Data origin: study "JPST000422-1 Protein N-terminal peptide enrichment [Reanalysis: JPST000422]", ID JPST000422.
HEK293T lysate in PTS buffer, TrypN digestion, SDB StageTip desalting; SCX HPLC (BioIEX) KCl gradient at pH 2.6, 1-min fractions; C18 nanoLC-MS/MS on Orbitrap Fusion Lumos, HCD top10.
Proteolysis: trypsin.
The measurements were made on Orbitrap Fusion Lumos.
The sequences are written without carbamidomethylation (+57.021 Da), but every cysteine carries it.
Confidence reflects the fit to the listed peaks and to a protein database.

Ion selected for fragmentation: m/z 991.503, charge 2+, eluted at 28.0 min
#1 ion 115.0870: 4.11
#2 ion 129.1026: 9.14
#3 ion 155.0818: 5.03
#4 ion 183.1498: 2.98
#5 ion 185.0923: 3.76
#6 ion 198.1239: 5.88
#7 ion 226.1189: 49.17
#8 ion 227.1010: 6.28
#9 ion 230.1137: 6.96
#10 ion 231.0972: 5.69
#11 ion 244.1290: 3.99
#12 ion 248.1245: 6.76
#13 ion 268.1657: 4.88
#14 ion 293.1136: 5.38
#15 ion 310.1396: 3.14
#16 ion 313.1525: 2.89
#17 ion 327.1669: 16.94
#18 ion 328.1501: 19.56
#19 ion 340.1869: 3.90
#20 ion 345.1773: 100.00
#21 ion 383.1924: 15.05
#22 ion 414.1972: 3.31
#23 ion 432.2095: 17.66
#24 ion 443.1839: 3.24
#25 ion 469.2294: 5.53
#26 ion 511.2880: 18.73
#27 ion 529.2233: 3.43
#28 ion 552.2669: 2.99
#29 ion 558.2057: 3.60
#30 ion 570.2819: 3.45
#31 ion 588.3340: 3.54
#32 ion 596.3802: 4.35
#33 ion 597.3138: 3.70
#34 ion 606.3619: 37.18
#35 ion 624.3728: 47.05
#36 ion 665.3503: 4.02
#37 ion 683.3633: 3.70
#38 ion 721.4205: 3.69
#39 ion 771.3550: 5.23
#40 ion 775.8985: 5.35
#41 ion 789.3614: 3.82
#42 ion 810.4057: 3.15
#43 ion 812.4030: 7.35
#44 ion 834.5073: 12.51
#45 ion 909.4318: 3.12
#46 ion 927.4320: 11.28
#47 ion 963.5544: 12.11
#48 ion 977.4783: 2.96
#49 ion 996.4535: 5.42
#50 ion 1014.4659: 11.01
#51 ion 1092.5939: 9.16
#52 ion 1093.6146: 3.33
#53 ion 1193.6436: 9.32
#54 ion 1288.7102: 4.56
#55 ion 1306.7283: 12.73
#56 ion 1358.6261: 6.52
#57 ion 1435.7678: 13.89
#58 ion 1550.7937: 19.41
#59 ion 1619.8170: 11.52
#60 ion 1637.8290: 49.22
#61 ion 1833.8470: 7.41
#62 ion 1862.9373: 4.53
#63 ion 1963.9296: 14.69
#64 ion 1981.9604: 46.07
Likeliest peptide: PGIDKLPIEETLEDSPQT, firm
Molecular formula: C86H140N20O33
Intensity explained: 77%
Backbone bonds with an ion: 16 of 17
Precursor neutral mass: 1980.991 Da
Peptide ends: one end was not made by the enzyme
Order taken from the database: P1-G2
Marked peaks:
| m/z | ion |
|---|---|
| 155.0818 | b2+ |
| 185.0923 | int SP |
| 198.1239 | int PQ-CO |
| 226.1189 | int PQ |
| 230.1137 | y2-H2O+ |
| 231.0972 | y2-NH3+ |
| 244.1290 | int DK |
| 248.1245 | y2+ |
| 268.1657 | b3+ |
| 313.1525 | int SPQ |
| 327.1669 | y3-H2O+ |
| 328.1501 | y3-NH3+ |
| 340.1869 | int PIE |
| 345.1773 | y3+ |
| 383.1924 | b4+ |
| 414.1972 | y4-H2O+ |
| 432.2095 | y4+ |
| 469.2294 | int PIEE |
| 511.2880 | b5+ |
| 529.2233 | y5-H2O+ |
| 596.3802 | a6+ |
| 606.3619 | b6-H2O+ |
| 624.3728 | b6+ |
| 683.3633 | int PIEETL |
| 721.4205 | b7+ |
| 771.3550 | y7-H2O+ |
| 775.8985 | b14++ |
| 789.3614 | y7+ |
| 810.4057 | b15-H2O++ |
| 834.5073 | b8+ |
| 963.5544 | b9+ |
| 1092.5939 | b10+ |
| 1193.6436 | b11+ |
| 1288.7102 | b12-H2O+ |
| 1306.7283 | b12+ |
| 1358.6261 | y12+ |
| 1435.7678 | b13+ |
| 1550.7937 | b14+ |
| 1619.8170 | b15-H2O+ |
| 1637.8290 | b15+ |
| 1862.9373 | b17+ |